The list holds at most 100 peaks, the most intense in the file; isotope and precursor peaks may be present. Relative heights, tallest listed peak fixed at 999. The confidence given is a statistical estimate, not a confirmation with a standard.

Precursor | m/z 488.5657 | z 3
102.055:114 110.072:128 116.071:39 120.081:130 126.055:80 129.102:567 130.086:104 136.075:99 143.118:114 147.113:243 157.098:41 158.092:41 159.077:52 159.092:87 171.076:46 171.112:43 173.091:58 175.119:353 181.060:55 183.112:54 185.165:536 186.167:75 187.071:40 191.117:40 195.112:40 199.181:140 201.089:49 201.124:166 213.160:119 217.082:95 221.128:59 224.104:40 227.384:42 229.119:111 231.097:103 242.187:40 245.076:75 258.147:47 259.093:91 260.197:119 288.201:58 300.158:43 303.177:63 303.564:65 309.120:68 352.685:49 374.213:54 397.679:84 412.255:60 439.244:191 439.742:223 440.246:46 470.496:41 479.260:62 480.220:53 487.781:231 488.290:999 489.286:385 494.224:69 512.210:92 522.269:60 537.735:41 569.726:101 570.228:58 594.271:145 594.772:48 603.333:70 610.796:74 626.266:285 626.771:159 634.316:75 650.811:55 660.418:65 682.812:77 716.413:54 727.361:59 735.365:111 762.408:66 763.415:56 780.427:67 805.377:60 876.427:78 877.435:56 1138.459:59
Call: VLLDNDHYAM[Oxidation]EK
Estimated probability: 0.99
Modified residues: oxidation on M10 | Calculated monoisotopic mass: 1462.6762 Da | Bond coverage: 7 of 11 | Protein's organism: Bos taurus | Precursor neutral mass: 1462.675 Da | Residues whose order the peaks leave open: N5-D6, H7-Y8, A9-E11
Annotated peaks: 102.055 = Imm-E; 110.072 = Imm-H; 129.102 = y1-H2O; 130.086 = y1-NH3; 136.075 = Imm-Y; 147.113 = y1; 185.165 = a2; 186.167 = a2 13C; 213.160 = b2; 258.147 = y2-H2O; 397.679 = y6++; 494.224 = y4; 512.210 = y8++; 569.726 = y9++; 570.228 = y9++ 13C; 594.271 = y10-CH4SO++; 594.772 = y10-CH4SO++ 13C; 626.266 = y10++; 626.771 = y10++ 13C; 650.811 = y11-CH4SO++; 682.812 = y11++; 1138.459 = y9

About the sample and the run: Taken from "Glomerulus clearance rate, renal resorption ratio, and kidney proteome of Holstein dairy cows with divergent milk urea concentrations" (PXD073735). The origin of the sample is Bos taurus. Sample details: strain: German Holstein; material: kidney cortex and medulla; medium: total mixed ration, 15% crude protein. Proteolytic enzyme: trypsin. The mass spectrometer used for acquisition was Q Exactive HF.